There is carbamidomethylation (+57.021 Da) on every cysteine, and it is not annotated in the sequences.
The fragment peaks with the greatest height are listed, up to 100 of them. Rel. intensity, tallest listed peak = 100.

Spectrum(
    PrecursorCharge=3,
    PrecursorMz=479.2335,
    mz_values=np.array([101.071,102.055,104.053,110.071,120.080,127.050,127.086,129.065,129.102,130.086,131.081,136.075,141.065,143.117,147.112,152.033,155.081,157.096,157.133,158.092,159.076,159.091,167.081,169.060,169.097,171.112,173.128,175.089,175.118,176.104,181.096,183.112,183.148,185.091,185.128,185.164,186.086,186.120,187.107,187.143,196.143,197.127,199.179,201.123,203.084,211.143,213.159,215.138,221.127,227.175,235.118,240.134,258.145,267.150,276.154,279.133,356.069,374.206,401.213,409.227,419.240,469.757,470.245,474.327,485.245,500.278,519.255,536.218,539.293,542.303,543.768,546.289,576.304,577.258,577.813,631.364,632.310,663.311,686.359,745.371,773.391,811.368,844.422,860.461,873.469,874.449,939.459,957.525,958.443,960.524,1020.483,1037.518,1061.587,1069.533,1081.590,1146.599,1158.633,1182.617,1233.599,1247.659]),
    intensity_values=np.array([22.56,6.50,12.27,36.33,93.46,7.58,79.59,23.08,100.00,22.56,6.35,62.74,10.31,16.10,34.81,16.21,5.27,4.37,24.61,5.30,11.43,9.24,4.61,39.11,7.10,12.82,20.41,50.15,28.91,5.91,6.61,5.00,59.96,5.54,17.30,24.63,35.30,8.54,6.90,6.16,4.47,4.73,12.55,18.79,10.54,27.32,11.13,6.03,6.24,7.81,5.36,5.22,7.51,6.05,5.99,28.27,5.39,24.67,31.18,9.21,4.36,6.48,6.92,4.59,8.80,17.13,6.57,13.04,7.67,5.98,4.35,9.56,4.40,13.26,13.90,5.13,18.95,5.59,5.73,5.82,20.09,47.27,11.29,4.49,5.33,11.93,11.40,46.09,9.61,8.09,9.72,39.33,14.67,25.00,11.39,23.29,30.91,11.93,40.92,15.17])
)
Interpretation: AMFFKPHWDEK
How sure: probable, 95%
Molecular formula: C69H94N16O16S
Explained intensity: 29%
Backbone bonds with an ion: 7 of 10
From protein: Serpin H1 (SERPINH1, P50454)
Residues: 203-213
Species: Homo sapiens
Specificity: one end was not made by the enzyme
Order taken from the database: A1-M2, P6-H7, W8-D9
Peak labels: 129.102 (y1-H2O), 120.080 (imm F), 175.089 (a2), 811.368 (y6), 1233.599 (y9), 110.071 (imm H), 147.112 (y1), 130.086 (y1-NH3), 577.258 (y4), 104.053 (imm M), 939.459 (y7), 203.084 (b2), 159.091 (imm W), 258.145 (y2-H2O), 102.055 (imm E), 276.154 (y2), 543.768 (y8++)

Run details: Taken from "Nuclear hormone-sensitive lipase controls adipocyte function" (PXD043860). This one is from Homo sapiens. Digestion: trypsin. The mass spectrometer was Q Exactive. Fragment peaks have been charge-reduced to 1+ wherever their charge could be determined.